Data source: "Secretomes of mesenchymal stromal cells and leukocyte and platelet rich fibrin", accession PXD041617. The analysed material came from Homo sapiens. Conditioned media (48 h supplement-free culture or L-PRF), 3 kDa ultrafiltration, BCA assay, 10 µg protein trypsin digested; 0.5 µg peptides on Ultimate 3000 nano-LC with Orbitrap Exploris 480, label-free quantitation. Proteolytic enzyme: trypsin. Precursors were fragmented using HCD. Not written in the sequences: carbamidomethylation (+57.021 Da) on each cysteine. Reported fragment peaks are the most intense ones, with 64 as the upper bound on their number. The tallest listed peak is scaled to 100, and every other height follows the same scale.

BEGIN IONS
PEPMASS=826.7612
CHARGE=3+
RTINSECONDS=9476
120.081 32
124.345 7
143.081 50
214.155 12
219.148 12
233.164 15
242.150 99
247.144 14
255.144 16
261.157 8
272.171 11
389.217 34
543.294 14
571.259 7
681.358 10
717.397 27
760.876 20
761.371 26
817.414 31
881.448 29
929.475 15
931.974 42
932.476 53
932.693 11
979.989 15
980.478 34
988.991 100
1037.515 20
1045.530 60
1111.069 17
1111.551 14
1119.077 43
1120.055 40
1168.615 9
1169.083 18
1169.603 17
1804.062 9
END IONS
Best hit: (carb)-VVFLNTQLCQFRPDAFGGLPR, fairly confident
PTMs: carbamylation on the N-terminus
Calculated mass: 2477.2638 Da
Intensity explained: 83%
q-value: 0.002
Protein match: Carboxypeptidase N subunit 2 (CPN2, P22792)
Residues: 78-98
Peak annotations:
m/z 272.171: y2
m/z 929.475: y9
m/z 543.294: y10++
m/z 760.876: y13++
m/z 817.414: y14++
m/z 931.974: y16++
m/z 988.991: y17++
m/z 1045.530: y18++
m/z 1119.077: y19++
m/z 1168.615: y20++
m/z 143.081: b1
m/z 242.150: b2
m/z 389.217: b3
m/z 717.397: b6
m/z 881.448: b14++
m/z 255.144: y2-NH3
m/z 979.989: y17-H2O++
m/z 980.478: y17-NH3++
m/z 214.155: a2
m/z 219.148: int. VF-CO
m/z 233.164: int. FL-CO
m/z 247.144: int. VF
m/z 261.157: int. FL
m/z 120.081: Imm-F
m/z 761.371: y13++ isotope
m/z 932.476: y16++ isotope